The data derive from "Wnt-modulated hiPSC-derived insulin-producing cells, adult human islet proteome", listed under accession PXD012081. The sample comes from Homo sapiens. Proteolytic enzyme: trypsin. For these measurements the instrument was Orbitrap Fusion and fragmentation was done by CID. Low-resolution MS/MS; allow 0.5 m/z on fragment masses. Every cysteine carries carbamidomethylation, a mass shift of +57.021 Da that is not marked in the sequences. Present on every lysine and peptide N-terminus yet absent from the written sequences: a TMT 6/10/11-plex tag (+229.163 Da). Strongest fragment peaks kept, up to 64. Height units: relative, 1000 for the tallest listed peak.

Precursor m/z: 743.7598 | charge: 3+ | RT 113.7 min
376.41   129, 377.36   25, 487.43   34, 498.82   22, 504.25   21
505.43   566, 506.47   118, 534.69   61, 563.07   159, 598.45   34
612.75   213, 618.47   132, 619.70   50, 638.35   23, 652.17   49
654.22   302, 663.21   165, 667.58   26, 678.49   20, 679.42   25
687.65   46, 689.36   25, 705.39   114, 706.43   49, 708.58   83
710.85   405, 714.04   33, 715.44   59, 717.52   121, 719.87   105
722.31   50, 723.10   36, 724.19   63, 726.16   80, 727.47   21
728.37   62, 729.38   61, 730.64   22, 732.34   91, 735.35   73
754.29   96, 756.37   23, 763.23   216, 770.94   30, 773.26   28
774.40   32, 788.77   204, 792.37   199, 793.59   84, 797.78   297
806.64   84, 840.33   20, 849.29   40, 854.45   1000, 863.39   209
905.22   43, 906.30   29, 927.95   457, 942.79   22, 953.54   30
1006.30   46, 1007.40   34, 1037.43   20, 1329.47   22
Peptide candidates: {"HIVVSCAAGVTISSIEK": 0.99}
Molecular formula: C92[13C]8H171N23[15N]2O29S | Theoretical neutral mass: 2228.2604 Da | Precursor error: -1.3 ppm | Bonds covered: 10 of 16 | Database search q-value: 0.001 | Protein: Pyrroline-5-carboxylate reductase 1, mitochondrial (PYCR1, P32322) | Location: 90-106 | Protein's organism: Homo sapiens | Stretches of unproven order: H1-V4, S5-A7, A8-G9
Peak labels: y1 = 376.41, y1 iso1 = 377.36, y2-H2O = 487.43, b7++ = 498.82, y2 = 505.43, y2 iso1 = 506.47, b9++ = 563.07, b10++ = 612.75, y3 = 618.47, b11-H2O++ = 654.22, b11++ = 663.21, b4 = 678.49, y4 = 705.39, y4 iso1 = 706.43, b12-H2O++ = 710.85, b12++ = 719.87, b13-H2O++ = 754.29, b13++ = 763.23, y5 = 792.37, b14-H2O++ = 797.78, b14++ = 806.64, b15++ = 863.39, b16++ = 927.95